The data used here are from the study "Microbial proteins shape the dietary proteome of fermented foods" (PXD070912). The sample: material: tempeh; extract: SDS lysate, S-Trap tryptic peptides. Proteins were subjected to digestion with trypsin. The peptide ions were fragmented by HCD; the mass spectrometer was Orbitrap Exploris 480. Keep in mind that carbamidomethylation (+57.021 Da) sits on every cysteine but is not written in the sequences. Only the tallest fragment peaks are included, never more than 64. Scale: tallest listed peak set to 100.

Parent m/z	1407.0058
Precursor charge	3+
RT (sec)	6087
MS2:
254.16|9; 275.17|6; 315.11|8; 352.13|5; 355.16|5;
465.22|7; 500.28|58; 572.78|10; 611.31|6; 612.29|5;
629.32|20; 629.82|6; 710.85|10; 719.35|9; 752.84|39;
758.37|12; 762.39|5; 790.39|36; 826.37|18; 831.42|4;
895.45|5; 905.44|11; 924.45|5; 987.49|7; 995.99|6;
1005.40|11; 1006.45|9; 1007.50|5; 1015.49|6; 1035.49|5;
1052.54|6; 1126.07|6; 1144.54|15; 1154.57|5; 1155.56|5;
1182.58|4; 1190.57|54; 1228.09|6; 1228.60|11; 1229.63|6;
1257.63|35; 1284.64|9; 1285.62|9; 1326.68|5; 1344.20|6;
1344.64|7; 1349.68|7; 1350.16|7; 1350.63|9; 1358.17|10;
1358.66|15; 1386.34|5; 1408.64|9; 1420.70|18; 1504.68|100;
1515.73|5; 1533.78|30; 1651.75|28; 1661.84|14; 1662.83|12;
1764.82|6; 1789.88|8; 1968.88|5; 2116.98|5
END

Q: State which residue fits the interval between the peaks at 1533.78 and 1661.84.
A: Observed 128.06, residue mass 128.06, matched to glutamine (Q).

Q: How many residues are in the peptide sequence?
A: The peptide is 37 residues long.

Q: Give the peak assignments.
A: y(2) +QK = 275.17 | y(4) +PQ = 500.28 | y(5) +E = 629.32 | y(6) +E = 758.37 | y(7) +F = 905.44 | y(10) +PST = 1190.57 | y(13) +PGC = 1504.68 | y(13)^2 = 752.84 | y(14) +F = 1651.75 | y(14)^2 = 826.37 | y(15) +I = 1764.82 | y(17) +GM(+15.99) = 1968.88 | b(2) +RP = 254.16 | b(6) = 719.35 | b(7) +A = 790.39 | b(9) +PQ = 1015.49 | b(10) +E = 1144.54 | b(10)^2 = 572.78 | b(11) +I = 1257.63 | b(12) +Y = 1420.70 | b(12)^2 = 710.85 | b(13) +I = 1533.78 | b(14) +Q = 1661.84 | b(14)^2 = 831.42 | b(15) +Q = 1789.88 | b(15)^2 = 895.45 | b(18)^2 +GSG = 995.99 | b(19)^2 +I = 1052.54 | b(20)^2 +F = 1126.07 | b(21)^2 +G = 1154.57 | b(22)^2 +M(+15.99) = 1228.09 | b(23)^2 +I = 1284.64 | b(24)^2 +F = 1358.17 | y(5)-H2O = 611.31 | y(5)-NH3 = 612.29 | a(7) = 762.39 | a(11) = 1229.63 | internal-PGC = 315.11 | internal-FGM(+15.99) = 352.13 | internal-PQE = 355.16 | internal-IFGM(+15.99) = 465.22 | b(22)^2 iso1 = 1228.60

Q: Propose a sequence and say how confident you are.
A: RPSYTNAPQEIYIQQGSGIFGM(+15.99)IFPGCPSTFEEPQQK (99%)

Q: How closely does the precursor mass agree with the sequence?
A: Compared with the calculated m/z (1407.0015), the error amounts to +3.1 ppm.

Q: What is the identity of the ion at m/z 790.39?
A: Assignment for m/z 790.39: b(7), i.e. the first 7 residues (RPSYTNA), charge 1+.

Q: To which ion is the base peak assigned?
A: At m/z 1504.68: y(13), corresponding to the last 13 residues (PGCPSTFEEPQQK), charge 1+.

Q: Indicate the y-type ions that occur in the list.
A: y2, y4, y5, y6, y7, y10, y13, y14, y15 and y17.